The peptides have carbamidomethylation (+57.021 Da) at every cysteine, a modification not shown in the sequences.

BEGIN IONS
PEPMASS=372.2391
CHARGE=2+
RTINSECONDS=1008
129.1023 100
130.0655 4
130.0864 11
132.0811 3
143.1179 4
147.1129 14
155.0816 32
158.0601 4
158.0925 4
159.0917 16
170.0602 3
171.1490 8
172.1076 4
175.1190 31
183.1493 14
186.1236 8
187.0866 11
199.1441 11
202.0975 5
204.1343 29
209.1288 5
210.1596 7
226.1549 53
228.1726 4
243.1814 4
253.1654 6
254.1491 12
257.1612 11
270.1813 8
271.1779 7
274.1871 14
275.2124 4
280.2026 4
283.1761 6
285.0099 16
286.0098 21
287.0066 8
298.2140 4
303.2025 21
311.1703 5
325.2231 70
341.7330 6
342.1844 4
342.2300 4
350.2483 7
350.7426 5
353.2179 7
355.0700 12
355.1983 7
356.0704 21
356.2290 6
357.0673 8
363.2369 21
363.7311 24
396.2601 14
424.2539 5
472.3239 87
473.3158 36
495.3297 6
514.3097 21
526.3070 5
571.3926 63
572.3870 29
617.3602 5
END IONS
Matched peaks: 147.11 [y_1 +K]; 204.13 [y_2 +G]; 303.20 [y_3 +V]; 473.32 [y_5 +GI]; 572.39 [y_6 +V]; 172.11 [b_1 +[Carbamyl]-K]; 271.18 [b_2 +V]; 129.10 [y_1-H2O]; 130.09 [y_1-NH3]; 186.12 [y_2-H2O]; 253.17 [b_2-H2O]; 254.15 [b_2-NH3]; 311.17 [b_3-NH3]; 424.25 [b_4-NH3]; 243.18 [a_2]; 363.24 [precursor-H2O²⁺]; 363.73 [precursor-NH3²⁺]; 270.18 [int(VGI)]
Best candidate: [Carbamyl]-KVGIVGK, 0.80; or K[Carbamyl]VGIVGK, 0.10
Localization is not certain.
Source protein: Large ribosomal subunit protein eL43 (Rpl37a, P61514)
Organism: Mus musculus
Neutral mass: 742.464 Da

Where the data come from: This sample is of Mus musculus origin. Sample conditions: material: liver; time: adult; extract: 80S ribosome (monosome) proteins. Digestion protease: trypsin. Run on Orbitrap Fusion Lumos, fragmented with HCD.